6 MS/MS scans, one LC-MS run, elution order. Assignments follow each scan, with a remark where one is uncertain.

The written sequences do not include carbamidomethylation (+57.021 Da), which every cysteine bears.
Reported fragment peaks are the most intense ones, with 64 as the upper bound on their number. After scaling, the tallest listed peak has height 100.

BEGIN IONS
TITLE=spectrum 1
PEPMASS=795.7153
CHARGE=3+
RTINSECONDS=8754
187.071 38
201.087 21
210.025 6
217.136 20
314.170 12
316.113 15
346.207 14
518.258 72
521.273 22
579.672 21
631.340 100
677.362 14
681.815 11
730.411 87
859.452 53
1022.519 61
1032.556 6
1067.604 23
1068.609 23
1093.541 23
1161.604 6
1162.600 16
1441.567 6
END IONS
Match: DAEEKFKEANEAYEVLGDAQK isolated at M+1
How sure: 90%
Peak identities:
346.207: y3 +AQK
518.258: y5 +GD
631.340: y6 +L
730.411: y7 +V
859.452: y8 +E
1022.519: y9 +Y
1093.541: y10 +A
187.071: b2 +DA
316.113: b3 +E
681.815: b12++
201.087: AE internal

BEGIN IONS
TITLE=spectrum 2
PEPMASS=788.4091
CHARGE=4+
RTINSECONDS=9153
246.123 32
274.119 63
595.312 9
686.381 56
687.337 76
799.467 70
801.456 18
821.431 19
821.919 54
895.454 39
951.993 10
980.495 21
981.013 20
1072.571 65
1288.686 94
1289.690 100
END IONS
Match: SRAGLSDPNRPSGSFLFLGPTGVGKTELCK isolated at M+2
How sure: 60%
Peak identities:
595.312: y11++
821.431: y23+++
687.337: b7
821.919: b16++
895.454: b17++ +F
951.993: b18++ +L
980.495: b19++ +G

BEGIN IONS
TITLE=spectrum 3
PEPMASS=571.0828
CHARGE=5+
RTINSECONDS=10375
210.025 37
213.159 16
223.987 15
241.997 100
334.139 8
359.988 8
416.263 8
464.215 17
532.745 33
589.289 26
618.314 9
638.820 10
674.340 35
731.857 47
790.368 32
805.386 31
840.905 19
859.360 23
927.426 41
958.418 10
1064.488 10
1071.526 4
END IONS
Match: LVADWNKDEVAFDAVIHHGDSDQLR isolated at M+1
How sure: 50%
Alternative assignments: LVADWQKDDVAFDAVIHHGDSDQLR isolated at M+1 (confidence 45%)
Another sequence also explains some of the peaks.
Peak identities for the first candidate:
416.263: y3 +QLR
618.314: y5 +SD
790.368: y7 +GD
927.426: y8 +H
464.215: y8++
1064.488: y9 +H
532.745: y9++
589.289: y10++ +I
638.820: y11++ +V
674.340: y12++ +A
731.857: y13++ +D
805.386: y14++ +F
840.905: y15++ +A
213.159: b2 +LV
1071.526: b9
334.139: AFD internal

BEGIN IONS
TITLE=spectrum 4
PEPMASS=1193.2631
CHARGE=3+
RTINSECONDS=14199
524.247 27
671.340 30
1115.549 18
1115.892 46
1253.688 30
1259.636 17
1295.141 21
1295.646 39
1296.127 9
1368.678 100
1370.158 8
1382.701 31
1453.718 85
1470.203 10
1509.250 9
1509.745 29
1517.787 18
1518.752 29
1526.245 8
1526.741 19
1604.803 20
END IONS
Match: AQETLQGIFADDSQVAYAEGTKPAQLVQALEER isolated at M+1
How sure: 60%
Peak identities:
1253.688: y11
1259.636: y23++
1295.141: y24++ +A
1368.678: y25++ +F
1453.718: y27++ +GI
1517.787: y28++ +Q
671.340: b6
1509.250: y28-NH3++
1295.646: y24++ isotope
1509.745: y28-NH3++ isotope

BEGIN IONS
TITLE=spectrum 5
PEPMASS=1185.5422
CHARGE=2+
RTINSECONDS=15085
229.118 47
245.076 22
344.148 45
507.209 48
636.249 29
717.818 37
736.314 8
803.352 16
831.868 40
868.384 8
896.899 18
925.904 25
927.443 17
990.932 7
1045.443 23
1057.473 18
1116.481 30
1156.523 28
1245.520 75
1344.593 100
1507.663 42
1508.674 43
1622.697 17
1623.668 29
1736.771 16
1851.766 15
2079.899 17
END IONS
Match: GMPDDMREIAEVYDLDEVLAS isolated at M+2
How sure: 90%
Peak identities:
1045.443: b9
1116.481: b10 +A
1245.520: b11 +E
1344.593: b12 +V
1507.663: b13 +Y
1622.697: b14 +D
868.384: b15++ +L
925.904: b16++ +D
344.148: DLD internal
507.209: EVYD internal
1508.674: b13 isotope

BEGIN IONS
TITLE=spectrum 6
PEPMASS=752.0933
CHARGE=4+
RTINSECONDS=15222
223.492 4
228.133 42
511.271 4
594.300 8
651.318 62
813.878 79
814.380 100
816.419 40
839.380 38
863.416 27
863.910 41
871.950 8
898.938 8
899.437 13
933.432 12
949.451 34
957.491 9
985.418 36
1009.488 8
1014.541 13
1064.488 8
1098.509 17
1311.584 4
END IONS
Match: NIAYGEADVMIAGGAEMAACGLGMGGFGASR isolated at M+1
How sure: 90%
Peak identities:
594.300: y6
651.318: y7 +G
839.380: y9 +GM
1009.488: y11 +GL
1311.584: y14 +AAC
228.133: b2 +NI
933.432: b9
1064.488: b10 +M

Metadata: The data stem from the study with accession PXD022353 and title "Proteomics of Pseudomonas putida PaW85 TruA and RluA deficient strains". In terms of species, the sample is from Pseudomonas putida KT2440. Sample details: strain: PaW85 (KT2440 isogenic); material: whole cells; genotype: rluA deletion; medium: M9 glucose + casamino acids; time: mid-log phase. Proteolysis was carried out with trypsin. The mass spectrometer used for acquisition was LTQ Orbitrap XL.